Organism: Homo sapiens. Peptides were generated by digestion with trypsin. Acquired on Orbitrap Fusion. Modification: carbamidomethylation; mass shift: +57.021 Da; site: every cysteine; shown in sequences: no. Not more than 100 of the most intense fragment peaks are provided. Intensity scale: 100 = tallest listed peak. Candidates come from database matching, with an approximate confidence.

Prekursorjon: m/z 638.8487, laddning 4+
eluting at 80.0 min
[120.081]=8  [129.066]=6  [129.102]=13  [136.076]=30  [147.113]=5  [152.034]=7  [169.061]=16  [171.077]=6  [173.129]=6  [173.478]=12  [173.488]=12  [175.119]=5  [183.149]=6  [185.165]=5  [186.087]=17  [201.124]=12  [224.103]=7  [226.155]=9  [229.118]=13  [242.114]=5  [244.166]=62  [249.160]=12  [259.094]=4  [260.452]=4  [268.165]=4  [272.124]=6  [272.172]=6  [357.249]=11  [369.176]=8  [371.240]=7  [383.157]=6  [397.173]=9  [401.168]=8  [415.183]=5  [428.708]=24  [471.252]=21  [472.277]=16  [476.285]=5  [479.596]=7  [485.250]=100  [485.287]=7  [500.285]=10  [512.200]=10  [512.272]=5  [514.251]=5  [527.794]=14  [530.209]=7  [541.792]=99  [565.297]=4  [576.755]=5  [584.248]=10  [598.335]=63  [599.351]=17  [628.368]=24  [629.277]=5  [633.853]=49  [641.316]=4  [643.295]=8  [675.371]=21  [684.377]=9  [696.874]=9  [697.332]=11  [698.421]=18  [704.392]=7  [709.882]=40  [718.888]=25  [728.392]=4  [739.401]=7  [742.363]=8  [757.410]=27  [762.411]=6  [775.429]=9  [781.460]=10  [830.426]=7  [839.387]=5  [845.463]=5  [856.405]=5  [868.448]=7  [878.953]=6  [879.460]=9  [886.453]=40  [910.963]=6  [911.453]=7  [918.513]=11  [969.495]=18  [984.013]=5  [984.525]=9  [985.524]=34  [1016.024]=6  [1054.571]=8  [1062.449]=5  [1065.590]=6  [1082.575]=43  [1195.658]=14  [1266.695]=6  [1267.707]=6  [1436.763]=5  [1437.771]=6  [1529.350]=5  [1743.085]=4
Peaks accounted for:
147.113	y_1 +K
244.166	y_2 +P
357.249	y_3 +I
472.277	y_4 +D
628.368	y_6 +GV
757.410	y_7 +E
886.453	y_8 +E
985.524	y_9 +V
512.272	b_4
641.316	b_5 +E
742.363	b_6 +T
856.405	b_7 +N
428.708	b_7++
969.495	b_8 +L
485.250	b_8++
1082.575	b_9 +L
541.792	b_9++
1195.658	b_10 +I
598.335	b_10++
1266.695	b_11 +A
633.853	b_11++
684.377	b_12++ +T
129.102	y_1-H2O
226.155	y_2-H2O
739.401	y_7-H2O
868.448	y_8-H2O
839.387	b_7-NH3
675.371	b_12-H2O++
1436.763	b_13-H2O
718.888	b_13-H2O++
775.429	b_14-H2O++
173.129	internal-SI-CO
201.124	internal-SI
229.118	internal-VE
259.094	internal-EE
272.124	internal-GVD
401.168	internal-EGVD
415.183	internal-VEEG
120.081	immonium F
1267.707	b_11 isotope
1437.771	b_13-H2O isotope
Hits:
- FRAHETNLLIATSIVEEGVDIPK (99%)
Calculated mass: 2551.3646 Da; Precursor error: +0.4 ppm; Explained intensity: 61%; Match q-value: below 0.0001; From protein: Endoribonuclease Dicer (DICER1, Q9UPY3); Neutral mass: 2551.366 Da; Residues the ladder does not order: F1-H4, S13-I14, G18-V19